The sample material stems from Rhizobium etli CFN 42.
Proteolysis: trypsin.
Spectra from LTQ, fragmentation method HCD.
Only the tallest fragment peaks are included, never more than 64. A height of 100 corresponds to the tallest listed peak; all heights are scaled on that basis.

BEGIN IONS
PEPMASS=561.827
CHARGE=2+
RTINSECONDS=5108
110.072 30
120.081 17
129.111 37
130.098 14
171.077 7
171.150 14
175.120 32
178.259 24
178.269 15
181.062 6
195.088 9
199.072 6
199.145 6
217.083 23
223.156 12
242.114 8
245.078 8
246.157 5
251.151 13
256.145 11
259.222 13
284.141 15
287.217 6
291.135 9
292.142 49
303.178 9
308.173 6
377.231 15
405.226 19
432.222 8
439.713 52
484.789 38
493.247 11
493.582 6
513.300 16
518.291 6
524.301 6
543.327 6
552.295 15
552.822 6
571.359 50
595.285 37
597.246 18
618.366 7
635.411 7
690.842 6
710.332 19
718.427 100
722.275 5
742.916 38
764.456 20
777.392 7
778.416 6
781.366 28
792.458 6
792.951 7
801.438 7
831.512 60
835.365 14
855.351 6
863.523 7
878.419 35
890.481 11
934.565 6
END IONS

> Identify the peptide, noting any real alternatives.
{"PGHIFPLVSR": "high"}

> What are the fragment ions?
- 175.120: y1
- 571.359: y5
- 718.427: y6
- 831.512: y7
- 484.789: y8++
- 513.300: y9++
- 292.142: b3
- 405.226: b4
- 552.295: b5
- 377.231: a4
- 524.301: a5
- 552.822: p-H2O++
- 308.173: int. GHI
- 110.072: imm H
- 120.081: imm F

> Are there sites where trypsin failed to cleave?
There are none.

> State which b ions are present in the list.
b3, b4 and b5.

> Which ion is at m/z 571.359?
m/z 571.359 = y5; the last 5 residues (PLVSR), charge 1+.

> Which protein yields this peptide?
3,4-dihydroxy-2-butanone 4-phosphate synthase (ribB, A0A7W6V6Z0), residues 126 to 135; number of other genes with the same peptide: 1.